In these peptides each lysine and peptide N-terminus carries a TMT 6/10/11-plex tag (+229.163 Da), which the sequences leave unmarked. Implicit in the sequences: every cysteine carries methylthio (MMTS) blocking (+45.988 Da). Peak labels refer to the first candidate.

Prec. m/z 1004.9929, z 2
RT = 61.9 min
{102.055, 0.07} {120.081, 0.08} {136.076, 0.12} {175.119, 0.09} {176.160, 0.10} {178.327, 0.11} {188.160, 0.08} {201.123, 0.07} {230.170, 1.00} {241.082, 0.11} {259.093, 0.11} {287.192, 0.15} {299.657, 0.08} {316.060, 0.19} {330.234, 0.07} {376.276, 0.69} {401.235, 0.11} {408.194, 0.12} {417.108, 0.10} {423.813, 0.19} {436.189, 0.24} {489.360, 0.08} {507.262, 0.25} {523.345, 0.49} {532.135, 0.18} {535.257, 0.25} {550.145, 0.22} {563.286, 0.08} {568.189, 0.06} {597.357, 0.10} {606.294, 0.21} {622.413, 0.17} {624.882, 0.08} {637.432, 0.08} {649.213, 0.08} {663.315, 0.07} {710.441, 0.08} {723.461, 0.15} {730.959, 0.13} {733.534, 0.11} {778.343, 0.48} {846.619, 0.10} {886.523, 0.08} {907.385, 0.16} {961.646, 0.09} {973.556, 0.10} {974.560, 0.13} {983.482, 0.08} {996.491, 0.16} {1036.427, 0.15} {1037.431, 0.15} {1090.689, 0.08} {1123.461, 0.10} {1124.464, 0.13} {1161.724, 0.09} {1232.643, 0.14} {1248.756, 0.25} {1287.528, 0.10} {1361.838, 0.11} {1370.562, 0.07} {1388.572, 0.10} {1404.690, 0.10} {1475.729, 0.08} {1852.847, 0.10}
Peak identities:
mz,ion
102.055,immonium E
120.081,immonium F
136.076,immonium Y
201.123,int(TV)
230.170,cleaved tag
241.082,int(EE-H2O)
259.093,int(EE)
287.192,b1
376.276,y1
408.194,a2
436.189,b2
507.262,a3
523.345,y2
535.257,b3
606.294,b4
622.413,y3
663.315,b5
723.461,y4
778.343,b6
886.523,y5
907.385,b7
973.556,y6
1036.427,b8
1037.431,b8 iso1
1123.461,b9
1124.464,b9 iso1
Proposed sequence: GCVAGDEESYTVFK - 0.99
Mass error: +1.2 ppm
Cleavages seen: 13 of 13
Species: Mus musculus
Precursor neutral mass: 2007.971 Da
Residues the ladder does not order: none

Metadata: Sample from Mus musculus. Proteins were cut into peptides with trypsin. Instrument: Orbitrap Fusion Lumos.